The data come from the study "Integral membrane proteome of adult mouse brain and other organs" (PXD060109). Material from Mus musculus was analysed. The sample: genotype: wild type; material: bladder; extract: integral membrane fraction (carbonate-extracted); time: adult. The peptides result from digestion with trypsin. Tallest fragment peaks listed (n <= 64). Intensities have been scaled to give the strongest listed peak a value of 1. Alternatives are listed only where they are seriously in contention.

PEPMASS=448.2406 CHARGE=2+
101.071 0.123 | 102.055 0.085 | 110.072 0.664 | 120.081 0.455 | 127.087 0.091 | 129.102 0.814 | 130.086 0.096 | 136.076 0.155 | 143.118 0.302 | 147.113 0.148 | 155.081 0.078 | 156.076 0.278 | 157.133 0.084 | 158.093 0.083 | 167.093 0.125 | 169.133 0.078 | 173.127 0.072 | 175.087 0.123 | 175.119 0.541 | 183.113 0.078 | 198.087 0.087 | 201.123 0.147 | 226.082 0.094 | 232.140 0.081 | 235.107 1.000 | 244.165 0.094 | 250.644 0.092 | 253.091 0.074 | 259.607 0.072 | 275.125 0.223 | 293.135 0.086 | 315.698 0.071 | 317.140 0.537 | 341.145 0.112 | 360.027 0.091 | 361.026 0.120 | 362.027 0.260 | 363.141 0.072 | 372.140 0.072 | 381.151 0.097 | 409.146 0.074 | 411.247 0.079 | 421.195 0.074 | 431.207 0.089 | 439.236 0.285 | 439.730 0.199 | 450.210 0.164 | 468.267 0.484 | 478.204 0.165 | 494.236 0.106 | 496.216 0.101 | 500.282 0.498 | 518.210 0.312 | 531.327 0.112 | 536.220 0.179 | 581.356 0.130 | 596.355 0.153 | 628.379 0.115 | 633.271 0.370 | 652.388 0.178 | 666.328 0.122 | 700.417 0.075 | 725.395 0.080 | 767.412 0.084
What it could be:
- QDALGHVR - 0.99
Mods: none
Formula: C37H62N14O12
Bonds covered: 6 of 7
Source protein: 1-acyl-sn-glycerol-3-phosphate acyltransferase epsilon (Agpat5, Q9D1E8)
Order not fixed by the main ion series: H6-V7
Assignments: 101.071 a1, 110.072 imm(H), 158.093 y1-NH3, 175.119 y1, 226.082 b2-H2O, 411.247 y3, 439.236 parent-H2O 2+, 439.730 parent-NH3 2+, 468.267 y4, 581.356 y5, 652.388 y6, 767.412 y7